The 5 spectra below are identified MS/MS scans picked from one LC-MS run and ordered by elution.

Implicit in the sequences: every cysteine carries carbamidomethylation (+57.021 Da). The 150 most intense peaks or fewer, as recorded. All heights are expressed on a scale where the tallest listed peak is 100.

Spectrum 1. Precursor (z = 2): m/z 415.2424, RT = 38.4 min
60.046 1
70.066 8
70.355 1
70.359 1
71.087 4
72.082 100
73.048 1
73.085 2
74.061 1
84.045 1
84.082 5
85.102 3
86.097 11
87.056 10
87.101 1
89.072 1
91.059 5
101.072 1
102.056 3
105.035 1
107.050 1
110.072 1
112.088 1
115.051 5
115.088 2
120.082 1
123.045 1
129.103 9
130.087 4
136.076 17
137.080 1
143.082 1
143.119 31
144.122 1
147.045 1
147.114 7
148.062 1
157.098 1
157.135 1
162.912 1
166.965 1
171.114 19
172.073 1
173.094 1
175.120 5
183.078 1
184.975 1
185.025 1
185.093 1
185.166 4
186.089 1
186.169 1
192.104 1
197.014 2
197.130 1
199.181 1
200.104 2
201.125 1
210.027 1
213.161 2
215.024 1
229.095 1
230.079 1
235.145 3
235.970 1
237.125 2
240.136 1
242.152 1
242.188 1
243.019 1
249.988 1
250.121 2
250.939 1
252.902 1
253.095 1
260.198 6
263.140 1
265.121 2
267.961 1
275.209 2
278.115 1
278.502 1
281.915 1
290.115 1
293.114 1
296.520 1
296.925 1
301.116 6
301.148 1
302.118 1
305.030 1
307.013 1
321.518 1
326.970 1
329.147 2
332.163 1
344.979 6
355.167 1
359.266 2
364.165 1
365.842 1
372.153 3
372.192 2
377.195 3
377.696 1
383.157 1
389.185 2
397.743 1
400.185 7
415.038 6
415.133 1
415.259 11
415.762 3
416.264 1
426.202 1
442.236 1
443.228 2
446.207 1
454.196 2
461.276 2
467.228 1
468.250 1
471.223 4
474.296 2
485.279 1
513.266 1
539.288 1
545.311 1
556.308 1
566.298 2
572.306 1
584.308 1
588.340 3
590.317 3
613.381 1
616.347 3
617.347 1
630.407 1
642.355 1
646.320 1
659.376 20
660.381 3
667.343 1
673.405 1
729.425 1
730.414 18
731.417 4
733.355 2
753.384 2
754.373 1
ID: VAANDVIK (0.99)
Modified residues: none
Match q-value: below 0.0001
Precursor neutral mass: 828.470 Da
Order not shown by the fragments: none
Annotated peaks: 72.08 imm. V; 73.09 imm. V 13C; 84.08 imm. K-NH3; 86.10 imm. L/I; 87.06 imm. N; 87.10 imm. L/I 13C; 115.09 int(AA-CO); 129.10 y1-H2O; 130.09 y1-NH3; 143.08 int(AA); 143.12 a2; 144.12 a2 13C; 147.11 y1; 171.11 b2; 185.17 int(VI-CO); 186.09 int(AN); 186.17 int(VI-CO) 13C; 213.16 int(VI); 230.08 int(ND); 242.15 b3; 242.19 y2-H2O; 260.20 y2; 301.12 int(AND); 302.12 int(AND) 13C; 329.15 int(NDV); 359.27 y3; 372.15 int(AAND); 400.19 int(ANDV); 442.24 int(NDVI); 443.23 a5; 454.20 b5-NH3; 471.22 b5; 474.30 y4; 588.34 y5; 642.36 y6-NH3; 659.38 y6; 660.38 y6 13C; 730.41 y7; 731.42 y7 13C

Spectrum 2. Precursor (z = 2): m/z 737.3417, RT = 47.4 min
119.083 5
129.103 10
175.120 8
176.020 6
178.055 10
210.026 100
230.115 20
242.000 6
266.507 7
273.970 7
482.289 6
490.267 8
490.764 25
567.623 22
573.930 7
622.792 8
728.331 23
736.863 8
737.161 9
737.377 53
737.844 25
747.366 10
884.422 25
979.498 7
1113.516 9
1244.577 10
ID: TQMSAAHSAADIDR (0.90)
Modified residues: none
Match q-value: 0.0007
Precursor neutral mass: 1472.669 Da
Order not shown by the fragments: T1-Q2, M3-A6, S8-D13
Annotated peaks: 175.12 y1; 230.12 b2; 622.79 y12^2+; 747.37 y7; 884.42 y8; 1244.58 y12

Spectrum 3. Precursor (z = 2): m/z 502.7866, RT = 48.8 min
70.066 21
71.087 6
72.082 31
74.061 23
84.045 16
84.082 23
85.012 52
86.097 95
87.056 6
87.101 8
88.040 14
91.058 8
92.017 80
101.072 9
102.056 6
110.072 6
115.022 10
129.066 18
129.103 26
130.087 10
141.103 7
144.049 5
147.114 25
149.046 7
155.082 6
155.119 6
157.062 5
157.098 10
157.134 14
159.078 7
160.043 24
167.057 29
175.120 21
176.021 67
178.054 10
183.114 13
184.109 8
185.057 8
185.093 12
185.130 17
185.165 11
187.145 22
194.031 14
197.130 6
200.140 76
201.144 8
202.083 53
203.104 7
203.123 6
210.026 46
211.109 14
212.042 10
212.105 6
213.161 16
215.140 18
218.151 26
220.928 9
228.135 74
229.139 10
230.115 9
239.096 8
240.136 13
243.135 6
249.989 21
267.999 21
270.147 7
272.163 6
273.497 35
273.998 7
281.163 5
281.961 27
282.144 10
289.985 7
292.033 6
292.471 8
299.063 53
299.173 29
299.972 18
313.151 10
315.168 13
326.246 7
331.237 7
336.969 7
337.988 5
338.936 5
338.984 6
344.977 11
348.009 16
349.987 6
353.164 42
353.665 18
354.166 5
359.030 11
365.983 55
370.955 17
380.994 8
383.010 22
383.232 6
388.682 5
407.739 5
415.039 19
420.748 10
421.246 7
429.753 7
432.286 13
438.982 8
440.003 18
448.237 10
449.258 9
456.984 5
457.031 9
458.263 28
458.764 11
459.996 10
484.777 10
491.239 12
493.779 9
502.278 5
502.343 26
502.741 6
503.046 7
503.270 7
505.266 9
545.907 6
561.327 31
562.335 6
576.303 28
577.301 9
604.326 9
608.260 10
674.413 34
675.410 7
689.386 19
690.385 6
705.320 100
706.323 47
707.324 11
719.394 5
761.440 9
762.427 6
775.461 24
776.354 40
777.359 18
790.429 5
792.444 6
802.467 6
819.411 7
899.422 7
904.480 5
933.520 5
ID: AGTTIETLAK (0.99)
Modified residues: none
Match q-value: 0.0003
Precursor neutral mass: 1003.559 Da
Order not shown by the fragments: A1-G2
Annotated peaks: 74.06 imm. T; 84.05 imm. E-H2O; 84.08 imm. K-NH3; 86.10 imm. L/I; 87.10 imm. L/I 13C; 101.07 a2; 102.06 imm. E; 129.07 b2; 129.10 y1-H2O; 130.09 y1-NH3; 147.11 y1; 200.14 y2-H2O; 201.14 y2-H2O 13C; 212.11 b3-H2O; 218.15 y2; 230.12 b3; 272.16 y5-H2O^2+; 313.15 b4-H2O; 331.24 y3; 429.75 y8-H2O^2+; 432.29 y4; 458.26 y9-H2O^2+; 458.76 y9-H2O^2+ 13C; 493.78 precursor-H2O^2+; 561.33 y5; 562.34 y5 13C; 674.41 y6; 675.41 y6 13C; 775.46 y7
Apparently also in the isolation window: NLAPCAMAR [z=2] - 175.12 y1; 228.14 b2; 299.17 b3; 448.24 y4; 705.32 y6; 776.35 y7

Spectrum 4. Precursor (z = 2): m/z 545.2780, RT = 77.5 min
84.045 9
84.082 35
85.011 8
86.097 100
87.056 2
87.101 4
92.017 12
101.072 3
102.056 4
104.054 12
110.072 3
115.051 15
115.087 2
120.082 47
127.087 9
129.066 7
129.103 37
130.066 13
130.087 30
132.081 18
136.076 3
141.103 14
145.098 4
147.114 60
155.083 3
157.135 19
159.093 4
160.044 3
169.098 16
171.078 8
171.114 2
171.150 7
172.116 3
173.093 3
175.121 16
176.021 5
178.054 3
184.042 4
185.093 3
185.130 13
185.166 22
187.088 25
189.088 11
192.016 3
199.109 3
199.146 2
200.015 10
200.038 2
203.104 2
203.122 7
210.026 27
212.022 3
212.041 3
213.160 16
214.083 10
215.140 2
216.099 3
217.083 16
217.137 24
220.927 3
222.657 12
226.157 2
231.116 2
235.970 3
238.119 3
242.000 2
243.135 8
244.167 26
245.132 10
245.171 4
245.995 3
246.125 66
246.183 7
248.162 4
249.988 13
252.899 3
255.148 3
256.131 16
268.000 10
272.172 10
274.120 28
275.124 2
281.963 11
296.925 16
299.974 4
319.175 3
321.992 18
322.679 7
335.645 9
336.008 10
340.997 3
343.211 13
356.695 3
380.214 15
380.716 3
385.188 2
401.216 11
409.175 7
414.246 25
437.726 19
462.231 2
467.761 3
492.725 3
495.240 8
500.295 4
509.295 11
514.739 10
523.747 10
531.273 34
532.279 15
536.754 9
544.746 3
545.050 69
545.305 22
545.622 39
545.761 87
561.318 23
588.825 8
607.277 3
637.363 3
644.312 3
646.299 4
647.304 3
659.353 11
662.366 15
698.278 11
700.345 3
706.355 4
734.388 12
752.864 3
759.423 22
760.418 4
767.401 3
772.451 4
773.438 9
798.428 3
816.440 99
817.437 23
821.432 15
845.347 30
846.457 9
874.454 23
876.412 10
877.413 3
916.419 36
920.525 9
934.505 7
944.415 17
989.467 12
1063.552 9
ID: SWGPTFAAPR (0.99)
Modified residues: none
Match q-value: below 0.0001
Precursor neutral mass: 1088.541 Da
Order not shown by the fragments: S1-W2
Annotated peaks: 120.08 imm. F; 159.09 imm. W; 175.12 y1; 238.12 int(GPT-H2O); 246.13 a2; 255.15 y2-NH3; 256.13 int(GPT); 272.17 y2; 274.12 b2; 275.12 b2 13C; 322.68 y6-H2O^2+; 343.21 y3; 380.21 y7^2+; 380.72 y7^2+ 13C; 414.25 y4; 561.32 y5; 662.37 y6; 759.42 y7; 798.43 y8-H2O; 816.44 y8; 817.44 y8 13C

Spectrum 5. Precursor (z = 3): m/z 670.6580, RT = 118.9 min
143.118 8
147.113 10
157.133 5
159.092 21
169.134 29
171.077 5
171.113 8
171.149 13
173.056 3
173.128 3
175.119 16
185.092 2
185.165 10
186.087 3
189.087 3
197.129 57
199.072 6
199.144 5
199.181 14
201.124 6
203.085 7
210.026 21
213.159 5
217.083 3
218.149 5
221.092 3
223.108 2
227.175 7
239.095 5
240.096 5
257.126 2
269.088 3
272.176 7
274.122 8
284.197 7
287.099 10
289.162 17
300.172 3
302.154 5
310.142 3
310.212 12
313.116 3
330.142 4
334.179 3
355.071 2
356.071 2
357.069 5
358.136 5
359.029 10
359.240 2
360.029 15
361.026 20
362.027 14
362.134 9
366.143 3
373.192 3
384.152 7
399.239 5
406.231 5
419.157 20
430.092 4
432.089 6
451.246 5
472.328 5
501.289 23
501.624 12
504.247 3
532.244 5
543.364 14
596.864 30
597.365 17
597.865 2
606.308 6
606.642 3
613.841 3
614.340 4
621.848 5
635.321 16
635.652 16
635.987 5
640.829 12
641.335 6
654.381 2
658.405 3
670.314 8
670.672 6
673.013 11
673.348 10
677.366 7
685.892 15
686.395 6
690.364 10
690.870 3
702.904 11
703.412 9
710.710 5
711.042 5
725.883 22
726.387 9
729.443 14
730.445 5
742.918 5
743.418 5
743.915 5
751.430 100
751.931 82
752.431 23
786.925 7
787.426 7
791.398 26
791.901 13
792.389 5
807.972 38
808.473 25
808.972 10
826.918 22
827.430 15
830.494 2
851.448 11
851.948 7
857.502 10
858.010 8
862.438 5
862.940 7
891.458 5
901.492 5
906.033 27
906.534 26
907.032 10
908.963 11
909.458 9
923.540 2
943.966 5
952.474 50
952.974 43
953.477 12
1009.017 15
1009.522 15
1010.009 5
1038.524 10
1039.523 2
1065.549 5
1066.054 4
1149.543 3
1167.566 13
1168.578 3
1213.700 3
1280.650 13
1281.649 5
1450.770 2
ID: GDNAAMAVIEFVDRDTSAK (0.99)
Modified residues: none
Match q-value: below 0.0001
Precursor neutral mass: 2008.952 Da
Order not shown by the fragments: G1-D2, R14-D15, T16-S17
Annotated peaks: 147.11 y1; 173.06 b2; 201.12 y2-NH3; 218.15 y2; 269.09 b3-H2O; 287.10 b3; 330.14 a4; 358.14 b4; 406.23 y4; 640.83 y11^2+; 641.34 y11^2+ 13C; 677.37 y6; 690.36 y12^2+; 690.87 y12^2+ 13C; 725.88 y13^2+; 726.39 y13^2+ 13C; 791.40 y14^2+; 791.90 y14^2+ 13C; 792.39 y7; 826.92 y15^2+; 862.44 y16^2+; 862.94 y16^2+ 13C; 891.46 y8; 1038.52 y9; 1039.52 y9 13C; 1167.57 y10; 1168.58 y10 13C; 1280.65 y11; 1281.65 y11 13C; 1450.77 y13
Apparently also in the isolation window: IVWLSPSPANNTWAIALR [z=3] - 175.12 y1; 213.16 b2; 359.24 y3; 399.24 b3; 472.33 y4; 543.36 y5; 729.44 y6; 830.49 y7

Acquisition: The protease here was trypsin. The measurements were made on Q Exactive.